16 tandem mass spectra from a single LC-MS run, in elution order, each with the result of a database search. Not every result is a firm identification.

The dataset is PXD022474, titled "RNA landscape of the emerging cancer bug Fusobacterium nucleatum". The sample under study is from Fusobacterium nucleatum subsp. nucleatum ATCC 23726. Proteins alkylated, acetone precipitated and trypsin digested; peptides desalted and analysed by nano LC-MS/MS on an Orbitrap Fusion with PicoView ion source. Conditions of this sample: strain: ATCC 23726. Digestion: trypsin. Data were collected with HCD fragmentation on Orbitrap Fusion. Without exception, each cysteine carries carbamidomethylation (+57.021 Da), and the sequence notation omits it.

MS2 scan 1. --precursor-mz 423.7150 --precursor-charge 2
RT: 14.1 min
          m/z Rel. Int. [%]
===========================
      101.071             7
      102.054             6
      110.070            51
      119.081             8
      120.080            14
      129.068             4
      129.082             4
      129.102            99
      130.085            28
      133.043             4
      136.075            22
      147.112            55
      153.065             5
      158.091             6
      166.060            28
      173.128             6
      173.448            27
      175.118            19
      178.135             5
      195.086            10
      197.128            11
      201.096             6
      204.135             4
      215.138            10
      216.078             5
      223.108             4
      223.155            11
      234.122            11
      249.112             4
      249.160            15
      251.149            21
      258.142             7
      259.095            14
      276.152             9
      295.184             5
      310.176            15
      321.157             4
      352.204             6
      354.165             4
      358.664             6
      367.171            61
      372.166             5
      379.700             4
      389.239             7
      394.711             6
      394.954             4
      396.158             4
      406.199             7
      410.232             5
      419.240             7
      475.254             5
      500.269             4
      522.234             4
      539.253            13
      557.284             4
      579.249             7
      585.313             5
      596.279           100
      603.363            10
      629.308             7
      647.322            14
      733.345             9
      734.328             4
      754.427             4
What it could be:
1. IHGNSYR, probability 60%
Fragment annotation:
596.279,y5
367.171,y6++
110.070,imm. H
136.075,imm. Y
251.149,b2
175.118,y1
539.253,y4
223.155,a2
733.345,y6
579.249,y5-NH3
158.091,y1-NH3
358.664,y6-NH3++
522.234,y4-NH3
396.158,internal HGNS
321.157,y2-NH3

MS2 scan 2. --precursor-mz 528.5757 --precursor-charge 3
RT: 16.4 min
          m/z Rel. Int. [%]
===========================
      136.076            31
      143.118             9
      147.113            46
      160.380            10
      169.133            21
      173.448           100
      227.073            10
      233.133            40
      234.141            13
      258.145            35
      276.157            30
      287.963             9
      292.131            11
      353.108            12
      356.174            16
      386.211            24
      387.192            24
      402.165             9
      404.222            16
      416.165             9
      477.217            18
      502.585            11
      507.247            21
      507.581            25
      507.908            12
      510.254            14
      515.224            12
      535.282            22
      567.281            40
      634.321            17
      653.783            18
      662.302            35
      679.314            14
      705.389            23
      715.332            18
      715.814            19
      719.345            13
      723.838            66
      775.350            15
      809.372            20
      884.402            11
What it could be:
1. M(ox)LNREDNQYQEK, probability 90%
Modifications: oxidation on M1; Molecular formula: C64H102N20O25S
Fragment annotation:
147.113,y1
567.281,y4
233.133,a2
258.145,y2-H2O
662.302,y10++
136.076,imm. Y
276.157,y2
507.581,precursor-CH4SO+++ iso1
386.211,y3-H2O
387.192,y3-NH3
507.247,precursor-CH4SO+++
809.372,y6
653.783,y10-NH3++
404.222,y3
775.350,b6
515.224,internal NRED
292.131,internal QY

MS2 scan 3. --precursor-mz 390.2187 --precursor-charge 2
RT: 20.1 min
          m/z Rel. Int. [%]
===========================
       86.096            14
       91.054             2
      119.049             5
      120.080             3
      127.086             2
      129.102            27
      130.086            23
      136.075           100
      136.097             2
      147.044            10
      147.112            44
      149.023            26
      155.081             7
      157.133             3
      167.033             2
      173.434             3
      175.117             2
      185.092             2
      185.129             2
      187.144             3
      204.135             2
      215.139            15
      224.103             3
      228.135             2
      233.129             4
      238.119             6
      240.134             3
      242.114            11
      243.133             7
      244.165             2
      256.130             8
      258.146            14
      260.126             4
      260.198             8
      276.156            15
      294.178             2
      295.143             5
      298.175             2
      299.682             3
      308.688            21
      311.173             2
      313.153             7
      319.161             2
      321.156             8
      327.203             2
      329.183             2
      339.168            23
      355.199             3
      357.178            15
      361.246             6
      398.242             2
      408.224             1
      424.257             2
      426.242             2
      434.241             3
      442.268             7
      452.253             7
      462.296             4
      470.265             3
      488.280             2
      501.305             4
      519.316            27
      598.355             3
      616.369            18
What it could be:
1. YPGTTIK, probability 95%
Modifications: none; Molecular formula: C36H58N8O11
Fragment annotation:
136.075,imm. Y
147.112,y1
129.102,y1-H2O
519.316,y5
130.086,y1-NH3
308.688,y6++
616.369,y6
357.178,internal PGTT
215.139,internal TI
86.096,imm. L/I
242.114,internal GTT-H2O
256.130,internal PGT
260.198,y2
155.081,internal PG
238.119,internal PGT-H2O
361.246,y3
462.296,y4
501.305,y5-H2O
260.126,internal GTT
233.129,a2
187.144,internal TI-CO
299.682,y6-H2O++
598.355,y6-H2O
470.265,internal PGTTI
127.086,internal PG-CO

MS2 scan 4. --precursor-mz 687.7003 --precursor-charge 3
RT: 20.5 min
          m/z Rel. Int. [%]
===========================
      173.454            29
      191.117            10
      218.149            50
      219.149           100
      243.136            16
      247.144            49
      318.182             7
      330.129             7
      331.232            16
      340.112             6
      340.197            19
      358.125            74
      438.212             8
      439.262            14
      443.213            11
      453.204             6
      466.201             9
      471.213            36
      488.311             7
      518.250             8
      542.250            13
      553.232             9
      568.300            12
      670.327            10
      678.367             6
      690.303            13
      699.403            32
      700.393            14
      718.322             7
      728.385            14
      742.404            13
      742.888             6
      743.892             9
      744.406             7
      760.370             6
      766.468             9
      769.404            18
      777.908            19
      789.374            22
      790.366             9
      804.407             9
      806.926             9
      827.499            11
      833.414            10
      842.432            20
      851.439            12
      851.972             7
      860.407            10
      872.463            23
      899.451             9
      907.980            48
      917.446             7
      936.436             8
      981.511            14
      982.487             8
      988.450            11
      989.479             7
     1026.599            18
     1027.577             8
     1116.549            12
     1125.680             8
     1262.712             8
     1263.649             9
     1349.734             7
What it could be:
1. VFAGAEHSHVAQKPNKVEL, probability 99%
Modifications: none; Molecular formula: C92H145N27O27
Fragment annotation:
219.149,a2
247.144,b2
907.980,y17++
699.403,y6
872.463,y16++
842.432,b16-H2O++
340.197,internal KPN
1026.599,y9
243.136,y2-H2O
981.511,y18++
851.439,b16++
827.499,y7
899.451,y17-NH3++
1125.680,y10
936.436,b9
1262.712,y11
518.250,b10++
318.182,b3
488.311,y4
1349.734,y12

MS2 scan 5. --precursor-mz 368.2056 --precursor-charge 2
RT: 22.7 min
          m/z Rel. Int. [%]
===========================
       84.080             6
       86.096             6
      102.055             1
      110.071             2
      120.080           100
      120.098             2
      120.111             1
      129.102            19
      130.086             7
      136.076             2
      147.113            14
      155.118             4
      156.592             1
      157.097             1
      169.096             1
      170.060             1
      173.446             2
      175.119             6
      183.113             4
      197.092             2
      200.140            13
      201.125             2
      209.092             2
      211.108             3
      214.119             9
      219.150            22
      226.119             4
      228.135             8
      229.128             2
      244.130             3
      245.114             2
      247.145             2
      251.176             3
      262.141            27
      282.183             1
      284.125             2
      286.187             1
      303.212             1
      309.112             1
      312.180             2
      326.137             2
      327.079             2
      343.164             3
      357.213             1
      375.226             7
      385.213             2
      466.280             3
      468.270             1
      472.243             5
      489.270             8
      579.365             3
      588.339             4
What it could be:
1. VFGGLDK, probability 40%
Fragment annotation:
120.080,imm. F
262.141,y2
219.150,a2
129.102,y1-H2O
147.113,y1
489.270,y5
228.135,internal GGL
375.226,y3
130.086,y1-NH3
86.096,imm. L/I
84.080,imm. K-NH3
472.243,y5-NH3
244.130,y2-H2O
343.164,internal GGLD
245.114,y2-NH3
247.145,b2
357.213,y3-H2O

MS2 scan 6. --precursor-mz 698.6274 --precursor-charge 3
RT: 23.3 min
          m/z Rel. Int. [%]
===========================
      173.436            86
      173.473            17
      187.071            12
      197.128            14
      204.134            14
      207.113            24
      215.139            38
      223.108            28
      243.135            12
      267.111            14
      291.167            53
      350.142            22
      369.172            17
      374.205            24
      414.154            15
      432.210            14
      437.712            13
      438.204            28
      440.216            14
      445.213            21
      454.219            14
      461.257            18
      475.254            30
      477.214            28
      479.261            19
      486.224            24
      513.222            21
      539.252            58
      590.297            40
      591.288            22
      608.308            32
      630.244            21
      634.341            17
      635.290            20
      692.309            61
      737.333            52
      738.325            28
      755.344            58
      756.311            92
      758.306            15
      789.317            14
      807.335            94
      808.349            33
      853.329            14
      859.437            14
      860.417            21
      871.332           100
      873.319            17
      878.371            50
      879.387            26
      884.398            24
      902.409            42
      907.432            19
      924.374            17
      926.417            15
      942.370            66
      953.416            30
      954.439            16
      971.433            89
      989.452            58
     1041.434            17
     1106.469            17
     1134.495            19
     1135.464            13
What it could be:
1. EIVHEM(ox)FSYADGCTM(ox)SGK, probability 99%
Modifications: oxidation on M6 and oxidation on M15; Molecular formula: C87H132N22O32S3
Fragment annotation:
871.332,y8
807.335,y8-CH4SO
756.311,y7
971.433,b8-H2O
942.370,y9
692.309,y7-CH4SO
539.252,y5
989.452,b8
755.344,b6
291.167,y3
737.333,b6-H2O
878.371,y9-CH4SO
902.409,b7
590.297,b5-H2O
215.139,a2
608.308,b5
475.254,y5-CH4SO
438.204,y4
486.224,b8-H2O++
884.398,b7-H2O
374.205,y4-CH4SO
350.142,y6++
479.261,b4
1134.495,b9-H2O
461.257,b4-H2O
1041.434,y10-CH4SO
369.172,b6-H2O++
267.111,internal HE
853.329,y8-H2O
204.134,y2
187.071,internal AD
243.135,b2

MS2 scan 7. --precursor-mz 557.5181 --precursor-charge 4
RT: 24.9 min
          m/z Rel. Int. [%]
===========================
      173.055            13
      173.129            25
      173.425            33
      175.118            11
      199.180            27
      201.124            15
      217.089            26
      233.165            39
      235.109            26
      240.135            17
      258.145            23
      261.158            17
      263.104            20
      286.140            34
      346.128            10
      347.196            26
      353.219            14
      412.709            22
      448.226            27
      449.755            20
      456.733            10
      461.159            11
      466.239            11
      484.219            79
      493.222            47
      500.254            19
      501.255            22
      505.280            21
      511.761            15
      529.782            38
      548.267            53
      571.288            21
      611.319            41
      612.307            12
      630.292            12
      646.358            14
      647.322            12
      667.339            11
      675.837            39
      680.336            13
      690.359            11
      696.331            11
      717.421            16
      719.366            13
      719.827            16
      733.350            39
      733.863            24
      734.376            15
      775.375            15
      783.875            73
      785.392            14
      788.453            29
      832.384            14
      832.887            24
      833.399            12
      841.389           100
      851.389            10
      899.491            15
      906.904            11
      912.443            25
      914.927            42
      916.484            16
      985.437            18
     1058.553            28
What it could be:
1. GDIIFDTDEYPNRKTDAEK, probability 99%
Modifications: none; Molecular formula: C96H147N25O36
Fragment annotation:
841.389,y14++
783.875,y13++
914.927,y15++
611.319,y10++
675.837,y11++
733.350,y12++
529.782,y9++
286.140,b3
1058.553,y9
347.196,y3
832.887,y14-H2O++ iso1
258.145,a3
832.384,y14-H2O++
173.055,b2
346.128,internal TDE

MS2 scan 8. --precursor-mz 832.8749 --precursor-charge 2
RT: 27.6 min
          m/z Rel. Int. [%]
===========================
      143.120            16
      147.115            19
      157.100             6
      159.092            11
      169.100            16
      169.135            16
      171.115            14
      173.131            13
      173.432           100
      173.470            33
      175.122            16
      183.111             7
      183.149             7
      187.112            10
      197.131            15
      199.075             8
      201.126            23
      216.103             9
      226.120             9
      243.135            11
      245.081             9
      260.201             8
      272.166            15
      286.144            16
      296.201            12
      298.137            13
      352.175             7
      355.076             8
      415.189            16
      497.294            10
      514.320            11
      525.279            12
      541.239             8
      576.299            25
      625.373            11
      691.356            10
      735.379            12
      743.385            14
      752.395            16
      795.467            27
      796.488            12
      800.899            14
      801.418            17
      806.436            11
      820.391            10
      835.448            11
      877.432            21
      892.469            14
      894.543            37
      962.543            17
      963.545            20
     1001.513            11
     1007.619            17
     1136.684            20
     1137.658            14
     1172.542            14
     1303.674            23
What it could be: no reliable match

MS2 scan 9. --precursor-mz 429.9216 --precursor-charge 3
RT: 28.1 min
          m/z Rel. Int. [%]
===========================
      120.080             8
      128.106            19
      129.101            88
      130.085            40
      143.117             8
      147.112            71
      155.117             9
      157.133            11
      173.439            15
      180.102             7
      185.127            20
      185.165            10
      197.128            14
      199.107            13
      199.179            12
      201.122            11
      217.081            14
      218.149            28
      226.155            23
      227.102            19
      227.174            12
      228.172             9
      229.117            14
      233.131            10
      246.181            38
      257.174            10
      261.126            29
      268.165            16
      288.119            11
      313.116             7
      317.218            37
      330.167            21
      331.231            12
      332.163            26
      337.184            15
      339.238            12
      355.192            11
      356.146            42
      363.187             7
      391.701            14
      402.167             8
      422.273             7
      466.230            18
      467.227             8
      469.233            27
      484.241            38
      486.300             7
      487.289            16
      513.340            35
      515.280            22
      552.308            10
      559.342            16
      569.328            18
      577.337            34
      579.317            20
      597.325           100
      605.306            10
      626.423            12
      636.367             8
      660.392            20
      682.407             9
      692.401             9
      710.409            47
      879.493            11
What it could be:
1. KVSEALTDLIAK, probability 98%
Modifications: none; Molecular formula: C57H102N14O19
Fragment annotation:
129.101,y1-H2O
147.112,y1
130.085,y1-NH3
218.149,y2
515.280,b5
660.392,y6
487.289,a5
559.342,y5
331.231,y3
201.122,y2-NH3
228.172,b2
Probable second peptide in the scan: KPEELLM(ox)LAVK (3+), giving b2 226.155, y2 246.181, y3 317.218, b4 484.241, y5 577.337, b5 597.325, b6 710.409

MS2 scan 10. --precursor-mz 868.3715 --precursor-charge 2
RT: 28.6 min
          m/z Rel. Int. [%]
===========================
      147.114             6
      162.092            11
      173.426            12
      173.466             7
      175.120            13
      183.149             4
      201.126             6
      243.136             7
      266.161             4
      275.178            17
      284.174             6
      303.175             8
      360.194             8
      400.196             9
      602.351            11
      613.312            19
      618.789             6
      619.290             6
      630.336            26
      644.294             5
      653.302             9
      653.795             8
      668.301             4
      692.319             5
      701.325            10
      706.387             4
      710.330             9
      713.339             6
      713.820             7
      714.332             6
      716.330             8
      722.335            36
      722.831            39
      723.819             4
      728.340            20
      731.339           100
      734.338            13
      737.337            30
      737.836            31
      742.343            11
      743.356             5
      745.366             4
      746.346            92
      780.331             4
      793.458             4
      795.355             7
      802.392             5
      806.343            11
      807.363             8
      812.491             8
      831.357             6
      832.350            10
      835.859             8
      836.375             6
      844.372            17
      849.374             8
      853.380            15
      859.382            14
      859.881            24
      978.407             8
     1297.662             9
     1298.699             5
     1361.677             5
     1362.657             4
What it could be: no confident match

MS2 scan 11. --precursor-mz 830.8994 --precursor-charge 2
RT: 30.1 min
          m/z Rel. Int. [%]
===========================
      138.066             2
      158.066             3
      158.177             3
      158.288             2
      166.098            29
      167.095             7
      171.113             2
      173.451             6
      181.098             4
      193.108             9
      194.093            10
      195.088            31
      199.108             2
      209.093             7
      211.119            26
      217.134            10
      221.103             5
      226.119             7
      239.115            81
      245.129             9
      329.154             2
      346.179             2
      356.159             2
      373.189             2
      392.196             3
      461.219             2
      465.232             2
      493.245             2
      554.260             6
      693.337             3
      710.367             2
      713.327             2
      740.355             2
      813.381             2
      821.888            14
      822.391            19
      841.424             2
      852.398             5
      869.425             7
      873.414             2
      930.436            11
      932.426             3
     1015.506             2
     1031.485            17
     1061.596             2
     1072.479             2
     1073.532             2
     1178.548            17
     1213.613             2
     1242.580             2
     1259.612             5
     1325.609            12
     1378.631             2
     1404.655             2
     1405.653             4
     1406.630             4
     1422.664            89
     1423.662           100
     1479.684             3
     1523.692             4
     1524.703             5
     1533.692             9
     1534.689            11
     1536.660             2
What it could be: none found

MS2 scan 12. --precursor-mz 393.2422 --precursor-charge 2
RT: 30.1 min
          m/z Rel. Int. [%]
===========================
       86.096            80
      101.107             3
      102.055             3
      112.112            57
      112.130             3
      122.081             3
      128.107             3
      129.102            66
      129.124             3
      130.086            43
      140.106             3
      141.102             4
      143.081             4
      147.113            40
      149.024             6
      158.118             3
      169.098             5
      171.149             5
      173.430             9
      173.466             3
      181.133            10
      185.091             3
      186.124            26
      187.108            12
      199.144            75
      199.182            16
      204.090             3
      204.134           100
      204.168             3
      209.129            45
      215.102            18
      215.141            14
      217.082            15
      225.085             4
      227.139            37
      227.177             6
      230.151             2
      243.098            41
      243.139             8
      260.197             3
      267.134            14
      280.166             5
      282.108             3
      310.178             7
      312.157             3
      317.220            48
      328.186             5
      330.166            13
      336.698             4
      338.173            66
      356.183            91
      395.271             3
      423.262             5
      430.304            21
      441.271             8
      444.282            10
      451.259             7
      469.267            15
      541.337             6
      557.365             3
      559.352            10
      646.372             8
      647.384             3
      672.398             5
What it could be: unknown

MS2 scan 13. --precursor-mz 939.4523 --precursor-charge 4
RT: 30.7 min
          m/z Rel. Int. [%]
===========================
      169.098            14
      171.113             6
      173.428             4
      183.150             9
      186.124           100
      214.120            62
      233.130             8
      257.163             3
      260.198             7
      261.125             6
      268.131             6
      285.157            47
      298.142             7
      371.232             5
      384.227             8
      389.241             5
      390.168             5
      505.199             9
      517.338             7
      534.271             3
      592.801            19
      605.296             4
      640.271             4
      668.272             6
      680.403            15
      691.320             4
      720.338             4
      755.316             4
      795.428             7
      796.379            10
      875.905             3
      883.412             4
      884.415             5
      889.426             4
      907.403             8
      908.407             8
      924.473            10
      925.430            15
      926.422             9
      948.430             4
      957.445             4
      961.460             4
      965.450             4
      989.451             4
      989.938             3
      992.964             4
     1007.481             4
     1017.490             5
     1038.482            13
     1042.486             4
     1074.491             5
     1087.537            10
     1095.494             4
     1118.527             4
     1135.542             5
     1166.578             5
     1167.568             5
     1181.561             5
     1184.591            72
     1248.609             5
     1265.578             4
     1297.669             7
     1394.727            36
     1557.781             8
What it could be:
1. NVAVFDTAFHQTM(ox)KPEAFM(ox)YPLPYEDYKELK, probability 90%
Modifications: oxidation on M13 and oxidation on M19; Molecular formula: C174H252N38O51S2
Fragment annotation:
186.124,a2
1184.591,y9
214.120,b2
285.157,b3
1394.727,y11
592.801,y9++
680.403,y5
924.473,y7
1087.537,y8
505.199,internal PYED
384.227,b4
233.130,internal YP-CO
1557.781,y12
260.198,y2
795.428,y6
298.142,internal PEA
1297.669,y10
517.338,y4
261.125,internal YP
171.113,internal VA
268.131,b3-NH3
1167.568,y9-NH3
1166.578,y9-H2O
371.232,y3-H2O
389.241,y3
390.168,internal PYE
1017.490,b18-NH3++
755.316,internal PEAFM(ox)Y
257.163,a3

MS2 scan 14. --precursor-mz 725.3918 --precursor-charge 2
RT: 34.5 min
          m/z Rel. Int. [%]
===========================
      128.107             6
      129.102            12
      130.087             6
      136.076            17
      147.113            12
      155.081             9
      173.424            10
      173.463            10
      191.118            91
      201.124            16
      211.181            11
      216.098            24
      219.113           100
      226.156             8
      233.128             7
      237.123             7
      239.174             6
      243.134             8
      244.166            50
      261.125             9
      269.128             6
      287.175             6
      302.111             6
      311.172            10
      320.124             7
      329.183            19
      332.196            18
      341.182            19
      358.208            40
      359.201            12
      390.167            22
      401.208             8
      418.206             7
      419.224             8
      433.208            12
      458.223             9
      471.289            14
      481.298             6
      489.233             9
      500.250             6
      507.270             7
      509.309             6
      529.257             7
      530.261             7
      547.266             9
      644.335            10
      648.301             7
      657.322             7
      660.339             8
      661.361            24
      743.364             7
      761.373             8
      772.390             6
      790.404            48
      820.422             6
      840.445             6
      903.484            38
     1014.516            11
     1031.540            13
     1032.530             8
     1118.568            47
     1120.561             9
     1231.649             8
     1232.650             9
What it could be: unassigned

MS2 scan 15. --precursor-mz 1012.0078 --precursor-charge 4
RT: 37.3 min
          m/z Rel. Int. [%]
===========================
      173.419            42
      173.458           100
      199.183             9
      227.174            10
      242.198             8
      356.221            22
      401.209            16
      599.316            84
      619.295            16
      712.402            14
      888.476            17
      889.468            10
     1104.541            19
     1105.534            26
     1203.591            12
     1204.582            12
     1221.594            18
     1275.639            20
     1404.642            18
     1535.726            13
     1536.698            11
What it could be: unidentified

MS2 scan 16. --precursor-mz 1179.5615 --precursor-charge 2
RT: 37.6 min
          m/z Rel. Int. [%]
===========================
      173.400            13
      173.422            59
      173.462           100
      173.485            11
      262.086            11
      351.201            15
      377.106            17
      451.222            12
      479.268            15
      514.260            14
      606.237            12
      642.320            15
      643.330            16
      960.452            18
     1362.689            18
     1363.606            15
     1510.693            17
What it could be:
1. FVDNM(ox)LLFSSLDGNFYQGFK, probability 60%
Fragment annotation:
960.452,y8
351.201,y3
479.268,y4
642.320,y5